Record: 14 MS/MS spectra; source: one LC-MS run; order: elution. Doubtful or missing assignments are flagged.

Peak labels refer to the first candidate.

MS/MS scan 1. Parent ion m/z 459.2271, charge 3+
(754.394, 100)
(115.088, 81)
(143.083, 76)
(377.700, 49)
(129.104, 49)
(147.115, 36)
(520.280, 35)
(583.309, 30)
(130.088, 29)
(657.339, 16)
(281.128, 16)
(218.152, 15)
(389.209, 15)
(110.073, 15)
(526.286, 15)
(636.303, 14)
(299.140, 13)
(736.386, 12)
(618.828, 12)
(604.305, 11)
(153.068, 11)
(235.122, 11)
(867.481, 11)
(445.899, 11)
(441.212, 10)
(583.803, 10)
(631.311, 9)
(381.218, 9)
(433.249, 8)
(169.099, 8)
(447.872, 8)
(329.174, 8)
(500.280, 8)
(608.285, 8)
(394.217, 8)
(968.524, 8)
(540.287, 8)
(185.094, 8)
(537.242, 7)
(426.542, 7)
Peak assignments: 147.115 = y1 +K, 218.152 = y2 +A, 381.218 = y3 +Y, 500.280 = y8(2+), 631.311 = y10(2+) +DM[Oxidation], 129.104 = y1-H2O, 130.088 = y1-NH3, 110.073 = H immonium
Peptide call: NDM[Oxidation]LRPHDYAK [90%]
Modifications: oxidation on M3; Explained intensity: 21%; Backbone bonds with an ion: 5 of 10; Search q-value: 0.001

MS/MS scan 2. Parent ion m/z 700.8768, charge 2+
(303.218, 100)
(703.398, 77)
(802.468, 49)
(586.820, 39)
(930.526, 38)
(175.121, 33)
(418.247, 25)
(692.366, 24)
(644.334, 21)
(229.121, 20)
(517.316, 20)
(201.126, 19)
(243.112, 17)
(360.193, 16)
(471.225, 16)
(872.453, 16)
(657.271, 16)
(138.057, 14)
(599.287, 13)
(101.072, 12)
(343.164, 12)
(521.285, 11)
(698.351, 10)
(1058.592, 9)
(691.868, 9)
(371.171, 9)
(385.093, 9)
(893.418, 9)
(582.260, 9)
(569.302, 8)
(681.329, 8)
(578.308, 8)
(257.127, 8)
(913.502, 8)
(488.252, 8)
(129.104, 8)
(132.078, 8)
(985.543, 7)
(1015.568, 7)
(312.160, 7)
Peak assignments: 175.121 = y1 +R, 303.218 = y2 +K, 418.247 = y3 +D, 517.316 = y4 +V, 703.398 = y5 +W, 802.468 = y6 +V, 930.526 = y7 +Q, 1058.592 = y8 +Q, 586.820 = y9(2+) +N, 644.334 = y10(2+) +D, 229.121 = b2 +LD, 343.164 = b3 +N, 471.225 = b4 +Q, 599.287 = b5 +Q, 698.351 = b6 +V, 913.502 = y7-NH3, 521.285 = y8-NH3(2+), 578.308 = y9-NH3(2+), 582.260 = b5-NH3, 681.329 = b6-NH3, 201.126 = a2, 691.868 = parent-H2O(2+), 692.366 = parent-NH3(2+), 243.112 = int. NQ, 257.127 = int. QQ, 371.171 = int. NQQ, 101.072 = Q immonium
Peptide call: LDNQQVWVDKR [99%]
Modifications: none; Explained intensity: 83%; Backbone bonds with an ion: 10 of 10; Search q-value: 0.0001

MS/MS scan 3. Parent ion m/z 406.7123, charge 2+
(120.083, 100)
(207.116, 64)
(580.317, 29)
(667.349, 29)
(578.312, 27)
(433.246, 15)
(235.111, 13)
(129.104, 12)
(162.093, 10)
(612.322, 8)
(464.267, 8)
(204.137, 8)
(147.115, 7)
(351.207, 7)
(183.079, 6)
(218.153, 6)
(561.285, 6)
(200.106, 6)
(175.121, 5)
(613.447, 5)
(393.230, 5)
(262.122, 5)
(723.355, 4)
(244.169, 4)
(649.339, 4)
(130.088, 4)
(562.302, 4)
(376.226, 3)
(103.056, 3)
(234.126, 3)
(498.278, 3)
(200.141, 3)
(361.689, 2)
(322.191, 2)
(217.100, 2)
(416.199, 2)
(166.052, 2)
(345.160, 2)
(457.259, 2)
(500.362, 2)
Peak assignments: 175.121 = y1 +R, 322.191 = y2 +F, 393.230 = y3 +A, 464.267 = y4 +A, 578.312 = y5 +N, 235.111 = b2 +SF, 561.285 = y5-NH3, 217.100 = b2-H2O, 207.116 = a2, 234.126 = int. FN-CO, 262.122 = int. FN, 120.083 = F immonium
Peptide call: SFNAAFR [99%]
Modifications: none; Explained intensity: 55%; Backbone bonds with an ion: 5 of 6; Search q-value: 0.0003

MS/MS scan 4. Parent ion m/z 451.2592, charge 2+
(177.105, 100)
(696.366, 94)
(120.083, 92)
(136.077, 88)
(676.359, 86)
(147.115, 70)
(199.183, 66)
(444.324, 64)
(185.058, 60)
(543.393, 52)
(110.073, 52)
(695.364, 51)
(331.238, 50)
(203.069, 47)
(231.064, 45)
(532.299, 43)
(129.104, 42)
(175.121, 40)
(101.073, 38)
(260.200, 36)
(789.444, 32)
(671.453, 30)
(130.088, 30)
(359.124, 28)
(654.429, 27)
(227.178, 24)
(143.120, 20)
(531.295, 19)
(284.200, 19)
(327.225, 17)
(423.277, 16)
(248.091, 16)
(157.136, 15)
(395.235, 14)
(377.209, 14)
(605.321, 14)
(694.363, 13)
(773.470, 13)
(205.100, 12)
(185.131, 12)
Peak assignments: 147.115 = y1 +K, 260.200 = y2 +I, 331.238 = y3 +A, 444.324 = y4 +L, 543.393 = y5 +V, 671.453 = y6 +Q, 231.064 = b2 +DD, 359.124 = b3 +Q, 129.104 = y1-H2O, 130.088 = y1-NH3, 654.429 = y6-NH3, 203.069 = a2, 284.200 = int. VLA, 101.073 = Q immonium
Peptide call: DDQVLAIK [99%]
Modifications: none; Explained intensity: 36%; Backbone bonds with an ion: 6 of 7; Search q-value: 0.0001
Another precursor seems to contribute: ILALDTEK [z=2] - 227.178 = b2, 377.209 = y3, 605.321 = y5, 676.359 = y6, 789.444 = y7

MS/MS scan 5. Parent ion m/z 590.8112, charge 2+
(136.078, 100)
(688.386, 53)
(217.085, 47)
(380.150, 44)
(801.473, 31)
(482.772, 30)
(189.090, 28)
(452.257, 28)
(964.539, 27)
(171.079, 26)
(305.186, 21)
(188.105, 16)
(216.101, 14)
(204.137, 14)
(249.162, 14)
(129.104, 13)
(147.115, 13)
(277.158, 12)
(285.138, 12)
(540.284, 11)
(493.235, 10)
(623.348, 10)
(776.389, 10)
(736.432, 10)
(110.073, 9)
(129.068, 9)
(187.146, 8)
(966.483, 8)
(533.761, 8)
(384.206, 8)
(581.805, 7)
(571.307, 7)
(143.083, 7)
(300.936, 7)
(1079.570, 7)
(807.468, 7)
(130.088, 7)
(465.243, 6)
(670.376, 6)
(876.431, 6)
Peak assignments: 147.115 = y1 +K, 204.137 = y2 +G, 305.186 = y3 +T, 452.257 = y4 +F, 688.386 = y6 +VH, 801.473 = y7 +L, 964.539 = y8 +Y, 482.772 = y8(2+), 1079.570 = y9 +D, 540.284 = y9(2+), 217.085 = b2 +TD, 380.150 = b3 +Y, 493.235 = b4 +L, 876.431 = b7 +VHF, 129.104 = y1-H2O, 130.088 = y1-NH3, 571.307 = y5-H2O, 670.376 = y6-H2O, 189.090 = a2, 465.243 = a4, 581.805 = parent-H2O(2+), 249.162 = int. YL-CO, 277.158 = int. YL, 285.138 = int. HF, 384.206 = int. VHF, 110.073 = H immonium, 136.078 = Y immonium
Peptide call: TDYLVHFTGK [99%]
Modifications: none; Explained intensity: 80%; Backbone bonds with an ion: 8 of 9; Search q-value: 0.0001

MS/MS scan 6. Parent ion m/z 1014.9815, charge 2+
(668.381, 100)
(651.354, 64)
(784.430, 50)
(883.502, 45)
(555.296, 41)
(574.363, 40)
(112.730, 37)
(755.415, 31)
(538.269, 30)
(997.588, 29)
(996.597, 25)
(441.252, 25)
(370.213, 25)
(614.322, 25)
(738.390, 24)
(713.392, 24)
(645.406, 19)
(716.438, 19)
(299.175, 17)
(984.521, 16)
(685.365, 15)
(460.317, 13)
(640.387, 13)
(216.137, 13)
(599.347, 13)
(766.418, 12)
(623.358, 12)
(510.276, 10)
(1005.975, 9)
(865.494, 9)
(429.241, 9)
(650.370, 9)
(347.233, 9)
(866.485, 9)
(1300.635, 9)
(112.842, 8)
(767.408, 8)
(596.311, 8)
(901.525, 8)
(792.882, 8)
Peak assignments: 984.521 = y8, 1300.635 = y11 +DSN, 792.882 = y13(2+) +HF, 1005.975 = parent-H2O(2+)
Peptide call: SIEDHFDSNPELENNLR [60%]

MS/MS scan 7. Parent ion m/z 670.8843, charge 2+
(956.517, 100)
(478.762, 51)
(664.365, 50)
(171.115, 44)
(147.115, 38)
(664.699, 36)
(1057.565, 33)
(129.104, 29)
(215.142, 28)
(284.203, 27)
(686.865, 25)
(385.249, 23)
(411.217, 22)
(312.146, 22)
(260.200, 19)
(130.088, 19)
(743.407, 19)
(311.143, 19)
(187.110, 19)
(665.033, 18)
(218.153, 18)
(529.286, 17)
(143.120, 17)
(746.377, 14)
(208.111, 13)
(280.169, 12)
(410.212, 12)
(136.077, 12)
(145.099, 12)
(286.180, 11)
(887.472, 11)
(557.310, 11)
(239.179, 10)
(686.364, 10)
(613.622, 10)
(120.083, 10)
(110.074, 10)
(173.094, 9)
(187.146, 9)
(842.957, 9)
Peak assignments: 147.115 = y1 +K, 260.200 = y2 +L, 746.377 = y6, 956.517 = y8 +PL, 478.762 = y8(2+), 1057.565 = y9 +T, 529.286 = y9(2+), 171.115 = b2 +VA, 284.203 = b3 +I, 385.249 = b4 +T, 129.104 = y1-H2O, 130.088 = y1-NH3, 143.120 = a2, 187.146 = int. IT-CO, 215.142 = int. IT, 286.180 = int. AIT
Peptide call: VAITPLDQDQLK [99%]
Modifications: none; Explained intensity: 55%; Backbone bonds with an ion: 6 of 11; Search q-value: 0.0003

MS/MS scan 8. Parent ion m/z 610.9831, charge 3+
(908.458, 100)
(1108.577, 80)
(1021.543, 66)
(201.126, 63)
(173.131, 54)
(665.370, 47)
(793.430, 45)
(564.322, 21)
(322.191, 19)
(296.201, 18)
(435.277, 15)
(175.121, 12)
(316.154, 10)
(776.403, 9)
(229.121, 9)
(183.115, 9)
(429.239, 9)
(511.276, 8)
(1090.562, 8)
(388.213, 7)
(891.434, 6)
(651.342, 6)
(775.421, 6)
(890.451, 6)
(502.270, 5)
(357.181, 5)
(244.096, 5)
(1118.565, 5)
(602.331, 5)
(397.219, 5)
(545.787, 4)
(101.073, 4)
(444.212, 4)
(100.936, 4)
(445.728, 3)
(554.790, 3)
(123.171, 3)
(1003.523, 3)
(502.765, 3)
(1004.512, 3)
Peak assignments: 651.342 = y5, 229.121 = b2 +VE, 776.403 = b14-H2O(2+), 201.126 = a2
Peptide call: VELHEITDGSVLEFDK [60%]

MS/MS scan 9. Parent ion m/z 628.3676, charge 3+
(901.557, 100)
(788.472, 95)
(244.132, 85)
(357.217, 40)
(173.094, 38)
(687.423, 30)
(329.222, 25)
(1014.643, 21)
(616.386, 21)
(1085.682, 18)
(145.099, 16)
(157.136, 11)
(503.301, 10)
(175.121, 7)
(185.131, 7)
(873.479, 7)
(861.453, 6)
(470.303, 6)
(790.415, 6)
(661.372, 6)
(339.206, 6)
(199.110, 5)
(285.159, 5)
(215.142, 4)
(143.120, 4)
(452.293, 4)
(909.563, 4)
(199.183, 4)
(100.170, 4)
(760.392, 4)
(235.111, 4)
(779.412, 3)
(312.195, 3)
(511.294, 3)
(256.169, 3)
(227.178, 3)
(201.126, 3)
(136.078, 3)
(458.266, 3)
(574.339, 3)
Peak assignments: 175.121 = y1 +R, 574.339 = y5, 661.372 = y6 +S, 790.415 = y7 +E, 861.453 = y8 +A
Peptide call: KLEIPGITGLAESSQLAR [90%]
Modifications: none; Explained intensity: 4%; Backbone bonds with an ion: 5 of 17; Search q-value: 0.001

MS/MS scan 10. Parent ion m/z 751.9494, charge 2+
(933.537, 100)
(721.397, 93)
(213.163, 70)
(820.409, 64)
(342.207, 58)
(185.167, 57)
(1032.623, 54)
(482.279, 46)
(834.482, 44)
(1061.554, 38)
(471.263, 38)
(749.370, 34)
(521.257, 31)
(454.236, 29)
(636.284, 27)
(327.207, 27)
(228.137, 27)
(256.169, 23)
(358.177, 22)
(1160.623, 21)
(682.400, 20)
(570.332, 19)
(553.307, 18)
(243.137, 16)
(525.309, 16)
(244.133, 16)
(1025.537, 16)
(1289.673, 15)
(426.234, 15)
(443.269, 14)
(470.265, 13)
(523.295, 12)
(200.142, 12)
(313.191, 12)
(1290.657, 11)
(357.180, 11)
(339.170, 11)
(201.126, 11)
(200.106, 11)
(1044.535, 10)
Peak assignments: 523.295 = y4, 721.397 = y6 +PT, 834.482 = y7 +L, 1032.623 = y9 +VV, 244.133 = b3 +SGV, 358.177 = b4 +N, 471.263 = b5 +L, 570.332 = b6 +V, 454.236 = b5-NH3, 553.307 = b6-NH3, 443.269 = a5, 327.207 = int. VNL
Peptide call: SGVNLVVLPTTQFK [90%]
Modifications: none; Explained intensity: 33%; Backbone bonds with an ion: 7 of 13; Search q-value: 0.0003
Another precursor seems to contribute: VLEVQLAIDTGMGR [z=2] - 213.163 = b2, 342.207 = b3, 521.257 = y5, 636.284 = y6, 749.370 = y7, 820.409 = y8, 1061.554 = y10, 1160.623 = y11, 1289.673 = y12

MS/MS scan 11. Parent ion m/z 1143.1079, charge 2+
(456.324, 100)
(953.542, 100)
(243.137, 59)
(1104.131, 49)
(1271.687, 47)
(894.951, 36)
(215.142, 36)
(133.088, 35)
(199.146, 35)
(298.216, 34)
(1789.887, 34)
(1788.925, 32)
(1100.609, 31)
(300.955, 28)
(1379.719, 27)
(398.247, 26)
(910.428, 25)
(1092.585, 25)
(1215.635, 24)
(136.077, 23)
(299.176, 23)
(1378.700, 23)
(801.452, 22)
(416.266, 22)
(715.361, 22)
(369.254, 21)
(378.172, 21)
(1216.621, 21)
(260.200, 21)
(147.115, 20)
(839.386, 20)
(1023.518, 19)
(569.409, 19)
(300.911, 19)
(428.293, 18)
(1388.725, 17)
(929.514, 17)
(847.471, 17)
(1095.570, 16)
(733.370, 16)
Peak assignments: 416.266 = y4, 733.370 = y6 +W[Oxidation]D, 1271.687 = y12, 894.951 = y17(2+), 199.146 = b2 +VV, 298.216 = b3 +V, 369.254 = b4 +A, 715.361 = y6-H2O
Peptide call: VVVAQPGTMMPSGALIW[Oxidation]DGALR [80%]

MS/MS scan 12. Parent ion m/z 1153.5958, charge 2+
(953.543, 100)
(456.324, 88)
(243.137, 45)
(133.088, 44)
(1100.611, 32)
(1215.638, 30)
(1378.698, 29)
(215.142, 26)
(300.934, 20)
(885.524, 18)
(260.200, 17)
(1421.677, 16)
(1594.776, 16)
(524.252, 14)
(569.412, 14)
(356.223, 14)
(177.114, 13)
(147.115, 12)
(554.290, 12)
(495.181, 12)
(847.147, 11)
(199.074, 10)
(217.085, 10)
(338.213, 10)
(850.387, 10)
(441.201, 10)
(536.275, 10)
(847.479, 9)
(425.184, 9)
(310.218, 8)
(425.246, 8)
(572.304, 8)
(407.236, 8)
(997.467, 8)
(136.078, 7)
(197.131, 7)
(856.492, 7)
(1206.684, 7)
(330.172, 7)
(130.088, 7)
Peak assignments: 147.115 = y1 +K, 260.200 = y2 +L, 885.524 = y8, 1206.684 = y11 +HAL, 425.184 = b4, 524.252 = b5 +V, 1421.677 = b13, 130.088 = y1-NH3
Peptide call: [Gln->pyro-Glu]-QGQQVVSMMQHALPQAEVTLK [90%]
Modifications: cyclisation to pyroglutamate on the N-terminus; Explained intensity: 13%; Backbone bonds with an ion: 6 of 20; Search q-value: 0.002

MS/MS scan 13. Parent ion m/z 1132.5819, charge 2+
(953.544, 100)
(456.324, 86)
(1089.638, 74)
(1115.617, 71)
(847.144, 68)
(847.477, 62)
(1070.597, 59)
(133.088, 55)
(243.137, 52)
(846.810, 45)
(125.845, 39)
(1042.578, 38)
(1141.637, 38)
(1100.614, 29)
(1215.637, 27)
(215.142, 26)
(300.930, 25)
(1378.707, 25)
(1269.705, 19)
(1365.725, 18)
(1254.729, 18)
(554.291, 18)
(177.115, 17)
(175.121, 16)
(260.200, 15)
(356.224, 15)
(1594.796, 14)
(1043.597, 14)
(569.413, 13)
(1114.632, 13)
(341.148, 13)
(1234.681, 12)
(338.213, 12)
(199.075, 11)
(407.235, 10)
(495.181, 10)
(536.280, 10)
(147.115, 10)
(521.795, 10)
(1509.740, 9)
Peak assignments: 175.121 = y1 +R, 1070.597 = y10, 1141.637 = y11 +A, 1254.729 = y12 +I
Peptide call: MNEM[Oxidation]INNFIAPGLEDLAVTR [55%]

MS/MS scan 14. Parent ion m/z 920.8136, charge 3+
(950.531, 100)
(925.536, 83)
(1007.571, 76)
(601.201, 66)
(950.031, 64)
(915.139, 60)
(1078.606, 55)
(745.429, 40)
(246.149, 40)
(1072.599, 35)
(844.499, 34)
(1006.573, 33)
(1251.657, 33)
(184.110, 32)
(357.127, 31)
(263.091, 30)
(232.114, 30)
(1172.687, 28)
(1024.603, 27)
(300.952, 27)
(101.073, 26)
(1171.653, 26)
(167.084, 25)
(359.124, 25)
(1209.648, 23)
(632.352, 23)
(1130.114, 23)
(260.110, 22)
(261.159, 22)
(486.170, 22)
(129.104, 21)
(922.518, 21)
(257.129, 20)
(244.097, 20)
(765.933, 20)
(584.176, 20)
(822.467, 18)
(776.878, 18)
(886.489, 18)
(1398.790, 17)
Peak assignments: 261.159 = y2 +NK, 925.536 = y8, 1024.603 = y9 +V, 1398.790 = y12 +NLF, 950.031 = y17(2+), 1006.573 = y18(2+) +L, 260.110 = b2 +QM, 129.104 = y1-H2O, 1007.571 = y9-NH3, 357.127 = b3-NH3, 486.170 = b4-NH3, 601.201 = b5-NH3, 101.073 = a1, 232.114 = a2, 915.139 = parent-NH3(3+), 244.097 = int. NE, 257.129 = int. GAQ, 359.124 = int. NED, 950.531 = y17(2+)+i
Peptide call: QMNEDMLGAQLMNLFVPRPSQVNK [90%]
Modifications: none; Explained intensity: 57%; Backbone bonds with an ion: 7 of 23; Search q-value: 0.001

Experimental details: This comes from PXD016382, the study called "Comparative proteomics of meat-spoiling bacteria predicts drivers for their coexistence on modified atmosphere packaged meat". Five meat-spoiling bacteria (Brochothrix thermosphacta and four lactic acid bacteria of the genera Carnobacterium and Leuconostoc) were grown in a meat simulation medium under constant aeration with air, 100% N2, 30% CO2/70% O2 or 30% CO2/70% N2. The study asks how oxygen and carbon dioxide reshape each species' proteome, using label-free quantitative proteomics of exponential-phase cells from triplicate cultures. The enzyme used for digestion was trypsin. Recorded with HCD fragmentation (instrument: Q Exactive HF-X).